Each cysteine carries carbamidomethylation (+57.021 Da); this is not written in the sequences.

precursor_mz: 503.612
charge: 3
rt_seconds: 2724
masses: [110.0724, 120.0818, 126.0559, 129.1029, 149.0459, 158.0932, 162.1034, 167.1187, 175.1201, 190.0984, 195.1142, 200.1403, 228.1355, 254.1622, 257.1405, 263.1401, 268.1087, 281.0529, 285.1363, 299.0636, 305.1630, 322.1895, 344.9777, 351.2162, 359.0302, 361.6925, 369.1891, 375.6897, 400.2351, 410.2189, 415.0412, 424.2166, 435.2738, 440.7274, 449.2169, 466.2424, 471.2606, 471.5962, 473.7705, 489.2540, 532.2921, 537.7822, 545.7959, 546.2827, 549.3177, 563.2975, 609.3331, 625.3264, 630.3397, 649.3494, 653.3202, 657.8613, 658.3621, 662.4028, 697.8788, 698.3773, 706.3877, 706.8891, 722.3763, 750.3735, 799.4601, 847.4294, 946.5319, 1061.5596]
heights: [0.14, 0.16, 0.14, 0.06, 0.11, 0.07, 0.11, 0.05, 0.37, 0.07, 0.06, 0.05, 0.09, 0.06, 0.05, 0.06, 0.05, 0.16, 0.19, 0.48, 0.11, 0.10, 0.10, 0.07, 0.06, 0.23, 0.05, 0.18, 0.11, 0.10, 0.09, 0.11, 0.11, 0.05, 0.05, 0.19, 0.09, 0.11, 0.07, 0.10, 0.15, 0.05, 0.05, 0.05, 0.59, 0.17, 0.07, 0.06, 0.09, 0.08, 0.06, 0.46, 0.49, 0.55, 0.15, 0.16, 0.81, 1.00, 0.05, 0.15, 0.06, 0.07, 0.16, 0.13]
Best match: PPPRDFHINLFR
Conf.: 99%
Runners-up: none in contention
Modified residues: none | Calculated monoisotopic mass: 1507.8048 Da | Share of listed intensity explained: 76% | Protein match: Complement C2 (C2, P06681) | Position in protein: 723-734 | Species: Homo sapiens | Precursor neutral mass: 1507.814 Da
Explained peaks: 706.8891 (y_11++ isotope) | 706.3877 (y_11++) | 549.3177 (y_4) | 662.4028 (y_5) | 658.3621 (y_10++ isotope) | 657.8613 (y_10++) | 175.1201 (y_1) | 466.2424 (PPRD internal) | 285.1363 (FH internal) | 563.2975 (b_5) | 698.3773 (y_11-NH3++ isotope) | 946.5319 (y_7) | 120.0818 (imm(F)) | 532.2921 (y_4-NH3) | 697.8788 (y_11-NH3++) | 750.3735 (PPRDFH internal) | 110.0724 (imm(H)) | 1061.5596 (y_8) | 400.2351 (y_6++) | 305.1630 (y_2-NH3) | 435.2738 (y_3) | 471.5962 (y_11+++ isotope) | 424.2166 (b_7++) | 322.1895 (y_2) | 228.1355 (IN internal) | 471.2606 (y_11+++) | 649.3494 (y_10-NH3++) | 473.7705 (y_7++) | 158.0932 (y_1-NH3) | 609.3331 (y_9++) | 847.4294 (b_7) | 351.2162 (PPR internal) | 254.1622 (PR internal) | 799.4601 (y_6) | 195.1142 (b_2) | 653.3202 (PRDFH internal) | 537.7822 (b_9++) | 369.1891 (PRD internal) | 200.1403 (IN-CO internal) | 257.1405 (FH-CO internal) | 167.1187 (a_2)

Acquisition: The sample was taken from Homo sapiens. The data were collected using HCD fragmentation.